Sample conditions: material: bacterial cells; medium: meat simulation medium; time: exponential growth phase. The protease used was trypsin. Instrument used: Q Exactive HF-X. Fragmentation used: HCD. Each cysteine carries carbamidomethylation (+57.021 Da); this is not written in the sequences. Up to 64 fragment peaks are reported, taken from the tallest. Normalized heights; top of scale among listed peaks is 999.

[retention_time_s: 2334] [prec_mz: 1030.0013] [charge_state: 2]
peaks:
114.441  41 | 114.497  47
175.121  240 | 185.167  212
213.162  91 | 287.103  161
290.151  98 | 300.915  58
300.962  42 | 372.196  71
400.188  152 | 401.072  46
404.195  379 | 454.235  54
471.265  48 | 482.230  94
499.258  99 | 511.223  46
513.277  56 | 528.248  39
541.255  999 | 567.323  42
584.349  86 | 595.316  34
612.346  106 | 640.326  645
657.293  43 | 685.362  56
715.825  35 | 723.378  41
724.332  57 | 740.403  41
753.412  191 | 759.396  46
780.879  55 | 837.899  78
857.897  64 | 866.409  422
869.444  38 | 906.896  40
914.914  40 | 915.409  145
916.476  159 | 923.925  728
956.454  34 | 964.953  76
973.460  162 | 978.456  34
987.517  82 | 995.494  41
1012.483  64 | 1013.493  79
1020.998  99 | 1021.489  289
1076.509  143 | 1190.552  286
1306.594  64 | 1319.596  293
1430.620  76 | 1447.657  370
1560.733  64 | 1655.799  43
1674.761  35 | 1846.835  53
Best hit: IVN[+0.9840]GNIQENCYIVHNDR (confidence 0.99)
Formula: C86H135N27O30S | Matched intensity: 87% | Bonds covered: 16 of 16 | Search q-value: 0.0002 | Protein: MBL fold metallo-hydrolase (yqgX, A0A1D2KCQ7) | Protein's organism: Brochothrix thermosphacta
Fragment assignments: 175.12 is y1 +R, 290.15 is y2 +D, 404.20 is y3 +N, 541.26 is y4 +H, 640.33 is y5 +V, 753.41 is y6 +I, 916.48 is y7 +Y, 1076.51 is y8 +C, 1190.55 is y9 +N, 1319.60 is y10 +E, 1447.66 is y11 +Q, 724.33 is y11++, 1560.73 is y12 +I, 780.88 is y12++, 837.90 is y13++ +N, 866.41 is y14++ +G, 1846.84 is y15 +N[+0.9840], 923.93 is y15++, 973.46 is y16++ +V, 213.16 is b2 +IV, 499.26 is b5 +N[+0.9840]GN, 612.35 is b6 +I, 740.40 is b7 +Q, 869.44 is b8 +E, 1306.59 is b11 +NCY, 1655.80 is b14 +IVH, 1430.62 is y11-NH3, 715.83 is y11-NH3++, 857.90 is y14-NH3++, 914.91 is y15-H2O++, 915.41 is y15-NH3++, 964.95 is y16-NH3++, 482.23 is b5-NH3, 595.32 is b6-NH3, 723.38 is b7-NH3, 185.17 is a2, 471.27 is a5, 584.35 is a6, 1021.00 is parent-H2O++, 1021.49 is parent-NH3++, 287.10 is int(N[+0.9840]GN), 400.19 is int(N[+0.9840]GNI)